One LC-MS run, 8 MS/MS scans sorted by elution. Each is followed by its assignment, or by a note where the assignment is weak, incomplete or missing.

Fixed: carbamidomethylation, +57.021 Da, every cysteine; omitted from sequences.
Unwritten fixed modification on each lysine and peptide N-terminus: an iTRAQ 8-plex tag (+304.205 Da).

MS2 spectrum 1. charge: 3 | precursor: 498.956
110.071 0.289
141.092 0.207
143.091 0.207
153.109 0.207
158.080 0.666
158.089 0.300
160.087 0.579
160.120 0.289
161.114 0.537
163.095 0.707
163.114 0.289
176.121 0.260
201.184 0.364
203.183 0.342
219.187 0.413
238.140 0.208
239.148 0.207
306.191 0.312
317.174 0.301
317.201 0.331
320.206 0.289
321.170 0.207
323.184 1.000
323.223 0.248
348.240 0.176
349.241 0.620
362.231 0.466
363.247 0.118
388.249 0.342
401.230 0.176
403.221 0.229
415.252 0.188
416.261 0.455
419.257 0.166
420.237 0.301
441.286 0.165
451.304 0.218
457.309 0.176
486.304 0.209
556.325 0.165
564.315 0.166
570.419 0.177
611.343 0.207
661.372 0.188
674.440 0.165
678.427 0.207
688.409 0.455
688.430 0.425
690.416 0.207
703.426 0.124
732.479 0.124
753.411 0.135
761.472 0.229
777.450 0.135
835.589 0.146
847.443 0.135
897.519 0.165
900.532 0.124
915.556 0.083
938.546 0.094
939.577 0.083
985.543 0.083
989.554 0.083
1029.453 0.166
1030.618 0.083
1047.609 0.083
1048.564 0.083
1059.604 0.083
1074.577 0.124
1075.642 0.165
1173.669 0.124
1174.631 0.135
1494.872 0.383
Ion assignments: none made
Best hit: no reliable match

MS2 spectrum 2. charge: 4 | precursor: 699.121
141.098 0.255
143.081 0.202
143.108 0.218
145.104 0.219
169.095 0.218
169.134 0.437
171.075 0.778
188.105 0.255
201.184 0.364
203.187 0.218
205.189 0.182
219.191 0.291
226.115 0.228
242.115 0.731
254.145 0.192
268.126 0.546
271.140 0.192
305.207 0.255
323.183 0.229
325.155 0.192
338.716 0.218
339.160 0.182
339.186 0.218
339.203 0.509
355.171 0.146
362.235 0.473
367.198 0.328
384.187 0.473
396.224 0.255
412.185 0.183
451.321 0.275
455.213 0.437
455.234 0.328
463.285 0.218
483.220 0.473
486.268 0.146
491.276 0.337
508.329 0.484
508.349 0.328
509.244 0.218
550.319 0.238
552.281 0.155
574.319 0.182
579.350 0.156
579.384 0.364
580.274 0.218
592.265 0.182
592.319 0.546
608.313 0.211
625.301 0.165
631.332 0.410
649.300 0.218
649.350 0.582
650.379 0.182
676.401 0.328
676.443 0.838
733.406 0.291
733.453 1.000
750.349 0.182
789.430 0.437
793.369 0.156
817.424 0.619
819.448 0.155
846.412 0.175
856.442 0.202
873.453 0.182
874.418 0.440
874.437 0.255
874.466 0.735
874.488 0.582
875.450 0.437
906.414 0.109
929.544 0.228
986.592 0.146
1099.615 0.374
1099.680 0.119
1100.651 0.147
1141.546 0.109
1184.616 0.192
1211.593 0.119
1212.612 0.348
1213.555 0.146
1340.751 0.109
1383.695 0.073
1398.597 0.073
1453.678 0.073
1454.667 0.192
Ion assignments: none made
Best hit: no confident match

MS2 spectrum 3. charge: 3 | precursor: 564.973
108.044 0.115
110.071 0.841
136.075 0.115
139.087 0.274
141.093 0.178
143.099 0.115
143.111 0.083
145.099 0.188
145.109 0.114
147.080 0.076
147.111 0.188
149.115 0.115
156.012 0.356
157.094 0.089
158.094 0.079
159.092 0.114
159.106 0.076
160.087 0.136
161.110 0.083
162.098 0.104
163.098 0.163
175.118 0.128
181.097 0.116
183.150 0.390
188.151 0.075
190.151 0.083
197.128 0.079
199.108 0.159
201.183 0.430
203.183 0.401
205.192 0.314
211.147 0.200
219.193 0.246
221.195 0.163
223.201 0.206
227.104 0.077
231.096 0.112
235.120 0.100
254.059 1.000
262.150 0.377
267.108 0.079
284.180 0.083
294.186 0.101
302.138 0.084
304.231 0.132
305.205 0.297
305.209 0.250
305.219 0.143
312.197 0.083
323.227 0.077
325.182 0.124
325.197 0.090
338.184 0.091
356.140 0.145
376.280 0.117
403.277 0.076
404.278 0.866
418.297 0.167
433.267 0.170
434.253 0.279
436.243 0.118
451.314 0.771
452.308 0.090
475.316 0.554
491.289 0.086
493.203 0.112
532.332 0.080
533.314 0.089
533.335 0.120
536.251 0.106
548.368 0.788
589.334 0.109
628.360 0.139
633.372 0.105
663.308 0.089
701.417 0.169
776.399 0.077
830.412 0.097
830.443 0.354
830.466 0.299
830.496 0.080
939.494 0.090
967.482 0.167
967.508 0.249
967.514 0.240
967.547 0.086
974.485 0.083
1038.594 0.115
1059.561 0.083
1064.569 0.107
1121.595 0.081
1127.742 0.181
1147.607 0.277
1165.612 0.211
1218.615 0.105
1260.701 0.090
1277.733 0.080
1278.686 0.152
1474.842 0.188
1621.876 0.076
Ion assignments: none made
Best hit: unknown

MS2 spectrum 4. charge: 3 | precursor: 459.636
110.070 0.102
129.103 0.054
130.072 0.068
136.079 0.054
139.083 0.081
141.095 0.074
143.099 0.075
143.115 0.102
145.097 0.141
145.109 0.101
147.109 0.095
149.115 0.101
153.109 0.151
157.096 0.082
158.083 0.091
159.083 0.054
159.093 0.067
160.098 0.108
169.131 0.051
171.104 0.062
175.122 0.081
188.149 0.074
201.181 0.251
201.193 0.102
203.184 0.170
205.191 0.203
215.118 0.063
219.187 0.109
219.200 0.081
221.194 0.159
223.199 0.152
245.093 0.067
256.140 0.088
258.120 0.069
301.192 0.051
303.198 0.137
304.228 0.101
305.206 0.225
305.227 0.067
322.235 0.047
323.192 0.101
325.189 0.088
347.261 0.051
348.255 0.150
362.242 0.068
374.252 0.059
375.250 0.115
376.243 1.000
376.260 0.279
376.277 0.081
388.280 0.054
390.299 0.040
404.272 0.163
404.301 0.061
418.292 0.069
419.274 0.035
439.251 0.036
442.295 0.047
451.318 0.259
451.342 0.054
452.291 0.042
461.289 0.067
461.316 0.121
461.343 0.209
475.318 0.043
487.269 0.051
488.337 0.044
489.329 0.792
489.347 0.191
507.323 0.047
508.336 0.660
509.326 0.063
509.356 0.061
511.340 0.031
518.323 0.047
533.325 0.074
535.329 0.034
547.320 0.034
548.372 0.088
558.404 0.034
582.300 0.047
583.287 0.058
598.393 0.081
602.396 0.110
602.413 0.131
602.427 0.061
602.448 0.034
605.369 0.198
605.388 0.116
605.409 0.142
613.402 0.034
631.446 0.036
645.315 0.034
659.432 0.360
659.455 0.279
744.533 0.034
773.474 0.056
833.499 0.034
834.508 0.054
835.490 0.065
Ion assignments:
y(1) +K 451.318
y(2) +G 508.336
y(3) +P 605.388
y(3)++ 303.198
b(1) +A 376.243
b(2) +L 489.329
b(3) +L 602.413
b(4) +G 659.432
a(1) 348.255
Best hit: ALLGLPGK
How sure: high
Alternatives: none
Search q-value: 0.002

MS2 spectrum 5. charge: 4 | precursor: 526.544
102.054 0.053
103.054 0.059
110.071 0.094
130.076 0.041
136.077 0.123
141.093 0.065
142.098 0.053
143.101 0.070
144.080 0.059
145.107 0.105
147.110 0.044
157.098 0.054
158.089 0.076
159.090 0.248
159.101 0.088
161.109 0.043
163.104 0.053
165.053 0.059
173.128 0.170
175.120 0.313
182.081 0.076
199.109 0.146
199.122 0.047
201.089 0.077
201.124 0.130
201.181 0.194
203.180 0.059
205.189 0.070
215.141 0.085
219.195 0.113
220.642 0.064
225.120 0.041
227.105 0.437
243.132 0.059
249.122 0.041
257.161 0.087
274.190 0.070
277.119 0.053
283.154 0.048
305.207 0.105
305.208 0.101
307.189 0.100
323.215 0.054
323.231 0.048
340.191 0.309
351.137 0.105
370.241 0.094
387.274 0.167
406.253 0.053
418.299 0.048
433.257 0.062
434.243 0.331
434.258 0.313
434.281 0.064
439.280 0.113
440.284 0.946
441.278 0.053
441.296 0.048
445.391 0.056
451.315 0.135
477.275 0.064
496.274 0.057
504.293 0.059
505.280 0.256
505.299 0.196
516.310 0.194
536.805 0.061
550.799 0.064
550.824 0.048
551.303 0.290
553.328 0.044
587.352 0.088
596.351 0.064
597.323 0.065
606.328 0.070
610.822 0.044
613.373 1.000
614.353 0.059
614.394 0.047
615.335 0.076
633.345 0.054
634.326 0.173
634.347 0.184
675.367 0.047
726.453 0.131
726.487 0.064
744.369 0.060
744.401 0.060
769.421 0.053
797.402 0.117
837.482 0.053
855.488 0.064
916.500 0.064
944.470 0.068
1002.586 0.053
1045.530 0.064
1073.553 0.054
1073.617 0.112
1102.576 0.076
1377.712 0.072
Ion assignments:
y(1) +R 175.120
y(4) +LVE 516.310
y(5) +P 613.373
y(5)++ 307.189
b(1) +T 406.253
b(2) +F 553.328
y(5)-NH3 596.351
immonium E 102.054
immonium Y 136.077
Best hit: TFLDYYRLNPLVER
How sure: low
Alternatives: none

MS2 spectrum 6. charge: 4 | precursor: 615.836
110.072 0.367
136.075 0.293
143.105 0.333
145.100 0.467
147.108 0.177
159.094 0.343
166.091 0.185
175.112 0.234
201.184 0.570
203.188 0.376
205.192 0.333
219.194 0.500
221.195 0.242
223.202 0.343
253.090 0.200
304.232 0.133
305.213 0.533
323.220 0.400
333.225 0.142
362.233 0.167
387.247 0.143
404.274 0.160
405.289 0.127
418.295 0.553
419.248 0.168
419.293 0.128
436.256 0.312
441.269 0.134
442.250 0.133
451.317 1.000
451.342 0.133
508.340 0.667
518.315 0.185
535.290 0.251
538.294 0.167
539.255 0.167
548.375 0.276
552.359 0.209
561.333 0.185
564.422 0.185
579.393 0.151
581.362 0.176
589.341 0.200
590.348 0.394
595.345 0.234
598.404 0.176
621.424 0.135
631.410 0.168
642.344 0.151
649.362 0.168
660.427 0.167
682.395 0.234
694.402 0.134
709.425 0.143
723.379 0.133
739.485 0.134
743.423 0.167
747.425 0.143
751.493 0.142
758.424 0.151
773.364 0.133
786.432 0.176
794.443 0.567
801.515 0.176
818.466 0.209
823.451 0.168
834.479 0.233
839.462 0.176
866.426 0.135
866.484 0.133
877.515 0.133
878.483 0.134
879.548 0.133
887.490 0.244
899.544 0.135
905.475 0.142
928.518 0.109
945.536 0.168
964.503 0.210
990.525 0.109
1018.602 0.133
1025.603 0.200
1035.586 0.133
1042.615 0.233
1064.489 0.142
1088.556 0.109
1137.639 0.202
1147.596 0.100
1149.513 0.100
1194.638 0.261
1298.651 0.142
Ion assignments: none made
Best hit: unidentified

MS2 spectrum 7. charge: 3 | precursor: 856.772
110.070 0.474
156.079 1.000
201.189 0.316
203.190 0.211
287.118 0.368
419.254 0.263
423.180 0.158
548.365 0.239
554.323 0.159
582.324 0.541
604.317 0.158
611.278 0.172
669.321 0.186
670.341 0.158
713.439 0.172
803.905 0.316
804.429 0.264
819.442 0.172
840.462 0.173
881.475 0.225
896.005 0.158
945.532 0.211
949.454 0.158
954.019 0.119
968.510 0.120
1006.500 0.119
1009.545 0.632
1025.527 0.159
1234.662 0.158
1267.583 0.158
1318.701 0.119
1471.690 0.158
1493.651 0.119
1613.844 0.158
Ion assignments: none made
Best hit: none found

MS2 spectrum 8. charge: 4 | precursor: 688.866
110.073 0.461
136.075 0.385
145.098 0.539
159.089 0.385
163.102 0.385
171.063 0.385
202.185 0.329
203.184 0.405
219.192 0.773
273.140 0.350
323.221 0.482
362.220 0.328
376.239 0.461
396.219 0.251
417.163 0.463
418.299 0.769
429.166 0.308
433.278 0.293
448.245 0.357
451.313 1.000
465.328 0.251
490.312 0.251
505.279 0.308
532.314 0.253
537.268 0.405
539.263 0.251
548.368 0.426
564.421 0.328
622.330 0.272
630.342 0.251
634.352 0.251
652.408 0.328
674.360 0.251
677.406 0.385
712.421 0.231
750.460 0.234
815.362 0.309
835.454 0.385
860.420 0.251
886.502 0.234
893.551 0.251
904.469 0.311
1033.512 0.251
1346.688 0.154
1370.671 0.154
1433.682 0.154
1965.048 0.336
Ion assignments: none made
Best hit: unassigned

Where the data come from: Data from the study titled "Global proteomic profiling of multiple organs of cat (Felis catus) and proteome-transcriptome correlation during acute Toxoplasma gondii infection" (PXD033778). The sample was obtained from Felis catus. Experimental condition: time: 7 days post-infection. Digest: trypsin. Instrument of acquisition: TripleTOF 5600.